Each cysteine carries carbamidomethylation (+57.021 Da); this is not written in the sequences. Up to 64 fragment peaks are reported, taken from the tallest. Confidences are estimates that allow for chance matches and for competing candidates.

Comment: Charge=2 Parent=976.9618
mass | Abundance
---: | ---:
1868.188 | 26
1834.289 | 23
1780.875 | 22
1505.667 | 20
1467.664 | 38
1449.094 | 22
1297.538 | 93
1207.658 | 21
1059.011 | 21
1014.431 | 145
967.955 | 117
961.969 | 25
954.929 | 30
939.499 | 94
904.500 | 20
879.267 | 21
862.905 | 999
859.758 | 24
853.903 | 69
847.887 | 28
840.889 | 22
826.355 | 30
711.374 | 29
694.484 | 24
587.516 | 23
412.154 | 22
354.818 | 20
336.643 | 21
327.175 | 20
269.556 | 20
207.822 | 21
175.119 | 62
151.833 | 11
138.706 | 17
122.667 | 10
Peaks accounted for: y1 = 175.119; y8 = 826.355; y17-H2O^2 = 853.903; y17^2 = 862.905; b9 = 939.499; precursor-H2O^2 = 967.955; y10 = 1014.431; y13 = 1297.538; y15 = 1467.664
Possible identities:
- IDTRGLPADTSSSSSSSER [probable]
Molecular formula: C76H129N25O35
Calculated monoisotopic mass: 1951.9083 Da
Precursor mass error: +0.4 ppm
Cleavages seen: 6 of 18
Order not shown by the fragments: I1-D2, T3-R4, G5-L6, P7-D9, T10-S11, S12-E18

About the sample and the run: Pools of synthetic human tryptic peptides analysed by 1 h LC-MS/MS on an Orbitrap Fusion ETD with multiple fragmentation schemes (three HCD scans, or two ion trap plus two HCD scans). Sample conditions: run type: standard. Fragmentation was done with HCD. These are synthetic peptides, not a digest.